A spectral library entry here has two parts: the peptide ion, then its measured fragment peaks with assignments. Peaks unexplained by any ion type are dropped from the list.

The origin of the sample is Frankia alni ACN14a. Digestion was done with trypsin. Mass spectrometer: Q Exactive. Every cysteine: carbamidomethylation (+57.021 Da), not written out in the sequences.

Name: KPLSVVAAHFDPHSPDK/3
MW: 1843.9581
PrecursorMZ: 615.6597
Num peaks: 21
129.102 100 y1-H2O
147.113 16 y1
244.129 28 y2-H2O
322.151 8 internal-PHS
359.192 48 y3
446.226 33 y4
452.273 13 b9++
534.234 14 internal-PHSPD
574.312 8 b11-H2O++
574.815 16 b11-NH3++
583.323 37 b11++
609.990 13 prec-NH3+++
610.322 18 prec-NH3+++ isotope
662.329 21 y6-H2O
680.336 95 y6
753.873 18 y14++
766.485 18 b8
858.943 20 y16++
942.435 20 y8
1079.501 16 y9
1221.573 12 y11
Assignment confidence: 0.99

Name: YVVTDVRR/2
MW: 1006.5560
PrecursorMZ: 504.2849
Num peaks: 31
72.082 15 immonium V
112.087 11 immonium R-NH3
136.076 68 immonium Y
158.092 2 y1-NH3
175.119 65 y1
201.123 4 internal-VT
235.144 100 a2
263.139 59 b2
273.161 3 y4++
316.150 3 internal-VTD
323.684 7 y5++
362.209 5 b3
373.219 36 y6++
413.263 5 y3-NH3
422.753 21 y7++
430.288 22 y3
472.255 2 internal-TDVR
495.280 7 prec-H2O++
495.776 6 prec-NH3++
528.290 5 y4-NH3
545.316 6 y4
578.284 1 b5
628.356 5 y5-H2O
629.337 14 y5-NH3
646.363 16 y5
727.421 10 y6-H2O
728.406 27 y6-NH3
745.432 22 y6
827.468 3 y7-NH3
833.450 9 b7
844.507 2 y7
Assignment confidence: 0.99